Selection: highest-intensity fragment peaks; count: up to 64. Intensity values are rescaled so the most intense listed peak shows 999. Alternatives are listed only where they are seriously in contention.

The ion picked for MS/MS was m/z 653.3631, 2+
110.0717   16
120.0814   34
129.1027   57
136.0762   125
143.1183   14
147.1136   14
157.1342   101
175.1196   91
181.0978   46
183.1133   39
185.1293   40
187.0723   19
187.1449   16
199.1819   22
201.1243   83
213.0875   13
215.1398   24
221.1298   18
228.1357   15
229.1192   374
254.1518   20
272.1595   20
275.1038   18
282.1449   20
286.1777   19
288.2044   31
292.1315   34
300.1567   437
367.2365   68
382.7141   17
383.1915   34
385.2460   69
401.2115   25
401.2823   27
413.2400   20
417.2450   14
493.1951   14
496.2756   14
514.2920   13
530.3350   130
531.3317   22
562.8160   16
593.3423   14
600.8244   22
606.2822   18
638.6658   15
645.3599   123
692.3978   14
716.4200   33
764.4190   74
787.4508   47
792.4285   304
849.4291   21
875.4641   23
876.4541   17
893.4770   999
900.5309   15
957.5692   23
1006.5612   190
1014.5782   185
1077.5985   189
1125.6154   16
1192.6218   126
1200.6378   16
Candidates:
- LDAITFDELLR | secure
PTMs: none; Calculated mass: 1304.6976 Da; Backbone bonds with an ion: 9 of 10; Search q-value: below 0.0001; Source protein: Transcriptional regulator, rrf2 protein, putative (DVU_0269, Q72FE5); Protein positions: 122-132; Taxon: Nitratidesulfovibrio vulgaris
Fragment matches:
mz,ion
893.4770,y7+
300.1567,b3+
229.1192,b2+
792.4285,y6+
1006.5612,y8+
1077.5985,y9+
530.3350,y4+
1192.6218,y10+
645.3599,y5+
157.1342,int(AI-CO)
175.1196,y1+
201.1243,a2+
385.2460,a4+
185.1293,int(AI)
120.0814,Imm-F
288.2044,y2+
215.1398,int(IT)
875.4641,y7-H2O+
272.1595,a3+
413.2400,b4+
282.1449,b3-H2O+
286.1777,int(AIT)
187.0723,int(DA)
876.4541,y7-NH3+
187.1449,int(IT-CO)
496.2756,b5-H2O+
493.1951,int(TFDE)
514.2920,b5+

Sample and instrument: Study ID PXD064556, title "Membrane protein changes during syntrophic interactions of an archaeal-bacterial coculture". Organisms in this study: Nitratidesulfovibrio vulgaris str. Hildenborough and Methanococcus maripaludis S2. Digestion protease: trypsin. The spectra come from Orbitrap Exploris 480, and fragmentation was by HCD.